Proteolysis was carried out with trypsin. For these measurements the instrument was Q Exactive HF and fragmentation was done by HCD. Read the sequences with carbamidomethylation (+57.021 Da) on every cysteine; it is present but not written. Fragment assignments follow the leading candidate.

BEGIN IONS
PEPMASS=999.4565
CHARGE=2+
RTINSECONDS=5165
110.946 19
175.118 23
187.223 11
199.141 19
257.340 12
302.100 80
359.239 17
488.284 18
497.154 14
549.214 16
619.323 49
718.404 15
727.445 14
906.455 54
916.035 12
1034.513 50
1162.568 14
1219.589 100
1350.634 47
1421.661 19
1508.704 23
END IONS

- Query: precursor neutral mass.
  1996.898 Da, which is the difference m/z − 1.00728 multiplied by 2.

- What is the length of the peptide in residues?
  18 amino acid residues.

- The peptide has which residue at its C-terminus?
  Arginine, R.

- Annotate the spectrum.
    175.12 y(1)
  359.24 y(3)
  488.28 y(4)
  619.32 y(5)
  906.46 y(8)
  1034.51 y(9)
  1162.57 y(10)
  1219.59 y(11)
  1350.63 y(12)
  1421.66 y(13)
  1508.70 y(14)
  199.14 b(2)

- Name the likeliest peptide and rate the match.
  VVMCSAMGQQGMVMEAIR (99%)

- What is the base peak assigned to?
  m/z 1219.589 is assigned as y(11), that is, the last 11 residues (GQQGMVMEAIR), charge 1+.

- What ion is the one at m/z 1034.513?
  What appears at m/z 1034.513 is y(9), namely the last 9 residues (QGMVMEAIR), charge 1+.

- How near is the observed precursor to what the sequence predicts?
  The expected m/z is 999.4585, making the error -2.0 ppm.

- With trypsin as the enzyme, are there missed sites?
  Missed cleavages: none.